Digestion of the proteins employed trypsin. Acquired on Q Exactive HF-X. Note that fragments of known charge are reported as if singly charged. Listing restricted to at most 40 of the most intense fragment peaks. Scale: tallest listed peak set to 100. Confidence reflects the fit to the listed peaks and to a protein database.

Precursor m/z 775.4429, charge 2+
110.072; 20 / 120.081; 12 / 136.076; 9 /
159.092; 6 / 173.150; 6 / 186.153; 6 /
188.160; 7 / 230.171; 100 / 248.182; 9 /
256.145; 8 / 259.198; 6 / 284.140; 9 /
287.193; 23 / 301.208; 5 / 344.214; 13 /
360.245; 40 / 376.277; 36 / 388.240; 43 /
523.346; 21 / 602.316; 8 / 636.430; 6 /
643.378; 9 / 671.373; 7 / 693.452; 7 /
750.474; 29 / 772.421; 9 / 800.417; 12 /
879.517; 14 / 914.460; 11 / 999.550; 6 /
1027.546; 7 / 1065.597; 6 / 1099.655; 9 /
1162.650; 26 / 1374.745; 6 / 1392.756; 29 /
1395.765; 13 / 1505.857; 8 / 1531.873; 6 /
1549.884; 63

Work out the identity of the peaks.
y1+ +K(+229.16) 376.277 | y2+ +F 523.346 | y3+ +L 636.430 | y4+ +G 693.452 | y5+ +G 750.474 | y6+ +E 879.517 | y7+ +W 1065.597 | y8+ +P 1162.650 | b1+ +(+229.16)-G 287.193 | b2+ +T 388.240 | b4+ +PW 671.373 | b5+ +E 800.417 | b7+ +GG 914.460 | b8+ +L 1027.546 | a1+ 259.198 | a2+ 360.245 | a4+ 643.378 | a5+ 772.421 | a8+ 999.550 | precursor+ 1549.884 | internal PW-CO 256.145 | internal PW 284.140 | F immonium 120.081 | W immonium 159.092 | intact tag 230.171

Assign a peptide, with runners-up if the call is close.
(+229.16)-GTPWEGGLFK(+229.16) (almost certain, 99%)